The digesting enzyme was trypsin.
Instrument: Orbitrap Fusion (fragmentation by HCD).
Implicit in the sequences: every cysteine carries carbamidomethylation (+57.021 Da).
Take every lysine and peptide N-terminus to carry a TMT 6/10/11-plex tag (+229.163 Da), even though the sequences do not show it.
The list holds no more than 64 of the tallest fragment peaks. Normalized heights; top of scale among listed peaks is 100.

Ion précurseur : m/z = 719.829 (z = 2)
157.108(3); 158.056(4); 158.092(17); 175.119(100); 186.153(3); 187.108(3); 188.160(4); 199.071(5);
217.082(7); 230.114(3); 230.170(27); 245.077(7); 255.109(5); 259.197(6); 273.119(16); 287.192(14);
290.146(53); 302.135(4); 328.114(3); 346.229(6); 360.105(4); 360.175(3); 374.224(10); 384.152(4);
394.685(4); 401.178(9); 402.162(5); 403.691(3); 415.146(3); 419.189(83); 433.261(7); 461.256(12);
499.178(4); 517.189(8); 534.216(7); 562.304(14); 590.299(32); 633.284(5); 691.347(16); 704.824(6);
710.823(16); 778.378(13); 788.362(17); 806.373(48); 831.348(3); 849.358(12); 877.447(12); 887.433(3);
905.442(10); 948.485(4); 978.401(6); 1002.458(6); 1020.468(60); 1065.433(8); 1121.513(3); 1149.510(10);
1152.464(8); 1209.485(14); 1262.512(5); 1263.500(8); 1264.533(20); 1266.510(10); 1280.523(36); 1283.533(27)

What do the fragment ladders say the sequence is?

The precursor m/z of 719.829 at charge 2+ translates to a neutral mass of 1437.643 Da.

y ions read from the C-terminal end; the starting point is water plus a proton (19.018):
y1 175.119: +156.101 = R
y2 290.146: +115.027 = D
y3 419.189: +129.043 = E
y4 534.216: +115.027 = D
y5 633.284: +99.068 = V
y7 849.358: +216.074 = maybe D + T, or E + S; order not shown
y8 978.401: +129.043 = E
y9 1065.433: +87.032 = S
y10 1152.464: +87.031 = S
Last y -> MH+ (whole peptide): 286.19 = G with the terminal +229.16

From the N-terminus, the b series, with one proton (1.007) as its origin:
b1 287.192: +286.185 = G with the terminal +229.16
b2 374.224: +87.032 = S
b3 461.256: +87.032 = S
b4 590.299: +129.043 = E
b6 806.373: +216.074 = maybe D + T, or E + S; order not shown
b7 905.442: +99.069 = V
b8 1020.468: +115.026 = D
b9 1149.510: +129.042 = E
b10 1264.533: +115.023 = D
Last b ion to MH+ minus water: 156.11 = R

What the steps support is GSSE(216.074 Da)VDEDR; they leave the rest open.

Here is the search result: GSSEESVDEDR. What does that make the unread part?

ES weighs 216.075, for the gap of 216.074.
Its calculated mass is 1437.642 Da, and the precursor gives 1437.643.

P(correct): 99%
Marked peaks:
- 175.119: y_1
- 290.146: y_2
- 419.189: y_3
- 534.216: y_4
- 633.284: y_5
- 849.358: y_7
- 978.401: y_8
- 1065.433: y_9
- 1152.464: y_10
- 287.192: b_1
- 374.224: b_2
- 461.256: b_3
- 590.299: b_4
- 806.373: b_6
- 905.442: b_7
- 1020.468: b_8
- 1149.510: b_9
- 1264.533: b_10
- 157.108: y_1-H2O
- 158.092: y_1-NH3
- 273.119: y_2-NH3
- 401.178: y_3-H2O
- 402.162: y_3-NH3
- 517.189: y_4-NH3
- 831.348: y_7-H2O
- 788.362: b_6-H2O
- 887.433: b_7-H2O
- 1002.458: b_8-H2O
- 259.197: a_1
- 346.229: a_2
- 433.261: a_3
- 562.304: a_4
- 778.378: a_6
- 877.447: a_7
- 1121.513: a_9
- 710.823: precursor-H2O(2+)
- 187.108: internal SV
- 199.071: internal SE-H2O
- 217.082: internal SE
- 245.077: internal DE
- 302.135: internal SVD
- 360.105: internal DED
- 230.170: intact tag